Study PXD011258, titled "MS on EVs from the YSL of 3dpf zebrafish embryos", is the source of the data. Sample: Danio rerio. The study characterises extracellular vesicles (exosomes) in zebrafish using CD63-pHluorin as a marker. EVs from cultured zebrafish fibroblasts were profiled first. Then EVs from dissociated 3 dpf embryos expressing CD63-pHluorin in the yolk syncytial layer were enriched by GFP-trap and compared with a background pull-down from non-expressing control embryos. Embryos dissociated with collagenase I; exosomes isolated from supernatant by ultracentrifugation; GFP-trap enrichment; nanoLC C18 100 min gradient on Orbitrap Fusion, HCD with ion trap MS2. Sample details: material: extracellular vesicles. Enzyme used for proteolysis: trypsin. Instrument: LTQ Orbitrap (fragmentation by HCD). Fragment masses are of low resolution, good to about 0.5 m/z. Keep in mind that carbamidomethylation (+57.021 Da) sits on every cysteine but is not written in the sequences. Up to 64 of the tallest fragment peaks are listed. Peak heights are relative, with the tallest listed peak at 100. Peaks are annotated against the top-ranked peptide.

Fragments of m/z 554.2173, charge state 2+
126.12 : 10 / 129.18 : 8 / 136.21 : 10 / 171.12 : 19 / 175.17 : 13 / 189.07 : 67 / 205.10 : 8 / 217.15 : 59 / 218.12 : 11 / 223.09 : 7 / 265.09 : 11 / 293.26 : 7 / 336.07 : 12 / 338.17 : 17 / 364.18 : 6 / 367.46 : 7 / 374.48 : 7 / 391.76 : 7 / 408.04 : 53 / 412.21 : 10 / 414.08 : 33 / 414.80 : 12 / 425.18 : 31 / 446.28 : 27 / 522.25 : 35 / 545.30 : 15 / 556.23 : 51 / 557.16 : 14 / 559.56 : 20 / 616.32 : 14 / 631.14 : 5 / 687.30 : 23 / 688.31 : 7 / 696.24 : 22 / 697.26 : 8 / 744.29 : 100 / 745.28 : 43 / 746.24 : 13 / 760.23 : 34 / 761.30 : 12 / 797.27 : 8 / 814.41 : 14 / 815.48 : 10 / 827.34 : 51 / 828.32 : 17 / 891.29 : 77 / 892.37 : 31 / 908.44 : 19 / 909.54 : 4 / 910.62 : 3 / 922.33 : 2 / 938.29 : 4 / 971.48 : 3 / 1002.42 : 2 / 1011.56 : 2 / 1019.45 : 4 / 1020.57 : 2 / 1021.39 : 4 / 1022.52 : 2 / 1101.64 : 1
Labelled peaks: [(175.17, "y1 +R"), (338.17, "y2 +Y"), (425.18, "y3 +S"), (556.23, "y4 +M"), (687.30, "y5 +M"), (744.29, "y6 +G"), (891.29, "y7 +M[+15.9949]"), (446.28, "y7^2"), (217.15, "b2 +SE"), (364.18, "b3 +M[+15.9949]"), (1002.42, "y8-H2O"), (189.07, "a2"), (336.07, "a3"), (545.30, "parent-H2O^2"), (136.21, "imm Y"), (557.16, "y4 M+1"), (688.31, "y5 M+1"), (745.28, "y6 M+1"), (892.37, "y7 M+1")]
Best hit: SEM[+15.9949]GMMSYR (prob. 99%)
Modifications: oxidation on M3; Elemental formula: C43H70N12O16S3; Explained intensity: 54%; Organism: Danio rerio; Precursor neutral mass: 1106.420 Da